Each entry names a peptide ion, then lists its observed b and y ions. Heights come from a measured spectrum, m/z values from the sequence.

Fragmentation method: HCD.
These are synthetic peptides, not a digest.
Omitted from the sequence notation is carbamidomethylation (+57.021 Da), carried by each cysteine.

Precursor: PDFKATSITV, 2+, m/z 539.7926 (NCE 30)
118.086 26 y1
213.087 15 b2
219.134 100 y2
360.155 7 b3
374.187 3 b7 2+
419.250 3 y4
430.729 8 b8 2+
481.253 18 b9 2+
488.250 9 b4
520.298 4 y5
559.287 7 b5
591.335 3 y6
660.335 11 b6
747.367 14 b7
860.451 43 b8
866.498 8 y8
961.499 10 b9
981.525 7 y9

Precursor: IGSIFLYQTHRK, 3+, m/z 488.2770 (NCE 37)
147.113 16 y1
171.113 29 b2
258.145 27 b3
303.214 15 y2
416.725 26 y6 2+
440.273 16 y3
473.267 23 y7 2+
541.320 33 y4
546.801 25 y8 2+
669.379 56 y5
675.370 5 y11 2+
832.442 100 y6
945.526 67 y7
1092.595 54 y8

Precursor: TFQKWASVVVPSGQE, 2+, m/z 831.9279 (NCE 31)
148.060 4 y1
249.123 2 b2
276.119 4 y2
333.140 5 y3
377.182 3 b3
420.173 4 y4
505.277 2 b4
517.225 100 y5
524.285 1 b9 2+
616.294 17 y6
691.356 4 b5
715.362 2 y7
762.393 6 b6
849.425 2 b7
948.494 8 b8
1047.562 9 b9
1146.631 13 b10

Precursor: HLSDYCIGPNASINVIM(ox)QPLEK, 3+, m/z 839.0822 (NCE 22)
147.113 19 y1
251.150 7 b2
276.155 7 y2
388.655 2 b6 2+
437.739 12 y7 2+
473.708 2 b8 2+
486.292 55 y4
544.294 14 y9 2+
579.256 5 b10 2+
600.836 5 y10 2+
614.351 17 y5
614.774 69 b11 2+
616.273 10 b5
658.290 19 b12 2+
761.386 45 y6
771.854 14 b14 2+
776.303 21 b6
785.419 24 y14 2+
813.930 19 y15 2+
821.388 81 b15 2+
874.470 100 y7
877.930 2 b16 2+
889.387 64 b7
946.409 43 b8
951.448 10 b17 2+
973.539 21 y8
1087.582 83 y9
1157.504 5 b10
1200.666 12 y10
1228.542 17 b11
1287.698 19 y11
1315.574 17 b12
1428.658 17 b13
1542.701 5 b14
1641.769 7 b15